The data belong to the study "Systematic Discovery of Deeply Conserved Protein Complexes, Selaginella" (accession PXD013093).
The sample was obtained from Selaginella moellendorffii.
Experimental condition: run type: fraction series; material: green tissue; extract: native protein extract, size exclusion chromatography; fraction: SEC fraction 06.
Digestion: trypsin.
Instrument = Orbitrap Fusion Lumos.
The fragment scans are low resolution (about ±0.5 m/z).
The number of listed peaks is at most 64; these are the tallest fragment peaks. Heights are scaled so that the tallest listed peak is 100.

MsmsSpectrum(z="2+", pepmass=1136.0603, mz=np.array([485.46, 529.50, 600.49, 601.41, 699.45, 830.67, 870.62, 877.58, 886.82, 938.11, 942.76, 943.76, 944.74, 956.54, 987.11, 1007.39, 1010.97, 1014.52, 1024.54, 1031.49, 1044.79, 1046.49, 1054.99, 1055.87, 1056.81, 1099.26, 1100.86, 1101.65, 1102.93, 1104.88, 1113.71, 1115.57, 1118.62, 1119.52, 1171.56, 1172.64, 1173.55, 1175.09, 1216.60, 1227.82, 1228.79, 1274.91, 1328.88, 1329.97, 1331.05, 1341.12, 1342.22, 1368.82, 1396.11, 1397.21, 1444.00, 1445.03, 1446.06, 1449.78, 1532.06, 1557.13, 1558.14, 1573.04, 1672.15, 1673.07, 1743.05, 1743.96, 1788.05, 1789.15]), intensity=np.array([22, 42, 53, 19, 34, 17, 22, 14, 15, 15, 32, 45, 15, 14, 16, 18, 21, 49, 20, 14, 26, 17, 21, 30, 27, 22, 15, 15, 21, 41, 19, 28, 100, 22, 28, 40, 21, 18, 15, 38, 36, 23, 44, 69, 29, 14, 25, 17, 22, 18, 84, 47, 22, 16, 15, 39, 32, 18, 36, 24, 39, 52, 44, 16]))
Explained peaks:
- y_13, 1444.00
- b_13, 1329.97
- y_5, 600.49
- y_13 isotope, 1445.03
- b_9, 943.76
- y_12, 1328.88
- y_4 or b_6, 529.50
- y_14, 1557.13
- y_15 or b_17, 1743.05
- y_11, 1227.82
- y_11 isotope, 1228.79
- b_16, 1672.15
- y_6, 699.45
- y_14 isotope, 1558.14
- y_8, 942.76
- y_9, 1055.87
- b_13 isotope, 1331.05
- b_10, 1044.79
- b_16 isotope, 1673.07
- y_5 isotope, 601.41
- b_15, 1573.04
- b_14-H2O, 1368.82
- b_11, 1101.65
- b_9 isotope, 944.74
- y_20++, 1100.86
- b_12, 1216.60
Possible identities:
* AIDGDGWLDTGDLGWVAPVWK	high, 99%
Modified residues: none
Mass error: +2.3 ppm
Share of listed intensity explained: 48%
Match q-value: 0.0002
Residues the ladder does not order: I2-W7, G14-W15, A17-K21